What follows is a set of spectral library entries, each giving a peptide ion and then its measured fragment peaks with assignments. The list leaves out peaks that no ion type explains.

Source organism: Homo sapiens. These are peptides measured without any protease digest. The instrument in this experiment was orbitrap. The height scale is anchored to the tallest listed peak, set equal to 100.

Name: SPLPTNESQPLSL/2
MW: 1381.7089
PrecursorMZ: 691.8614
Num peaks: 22
132.102 57 y1
157.097 28 a2
185.092 40 b2
201.123 43 y2-H2O
219.134 89 y2
280.166 30 b3-H2O
298.177 75 b3
313.151 28 internal-PTN
411.260 17 y4-H2O
429.271 33 y4
442.193 62 internal-PTNE
496.277 15 b5
529.224 26 internal-PTNES
610.320 23 b6
657.285 54 internal-PTNESQ
739.362 61 b7
808.383 93 b8-H2O
826.392 43 b8
926.457 17 a9
936.444 46 b9-H2O
937.430 39 b9-NH3
954.453 100 b9
Confidence: very high, 99%

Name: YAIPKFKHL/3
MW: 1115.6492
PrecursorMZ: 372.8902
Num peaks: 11
110.071 15 immonium H
120.081 19 immonium F
132.102 5 y1
136.076 100 immonium Y
207.113 8 a2
235.108 3 b2
269.161 18 y2
501.318 9 internal-PKFK
544.324 9 y4
672.417 10 y5
769.472 39 y6
Confidence: very high, 99%

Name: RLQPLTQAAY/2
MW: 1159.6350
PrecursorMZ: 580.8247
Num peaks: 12
136.076 100 immonium Y
182.081 29 y1
253.119 6 y2
355.222 4 b6^2
398.251 16 b3
608.387 12 b5
691.423 9 b6-H2O
709.436 8 b6
809.499 6 a7
837.494 20 b7
880.537 18 a8
908.527 12 b8
Confidence: very high, 99%

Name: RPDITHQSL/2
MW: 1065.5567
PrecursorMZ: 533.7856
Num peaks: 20
110.071 88 immonium H
112.087 4 immonium R-NH3
132.102 13 y1
219.134 9 y2
254.162 11 b2
329.181 10 y3-H2O
369.188 26 b3
459.234 5 b8-H2O^2
468.239 6 b8^2
482.273 14 b4
555.326 9 a5
565.310 14 b5-H2O
583.321 55 b5
692.385 60 a6
702.370 13 b6-H2O
703.353 5 b6-NH3
720.380 100 b6
820.445 14 a7
848.437 32 b7
918.443 7 b8-NH3
Confidence: very high, 99%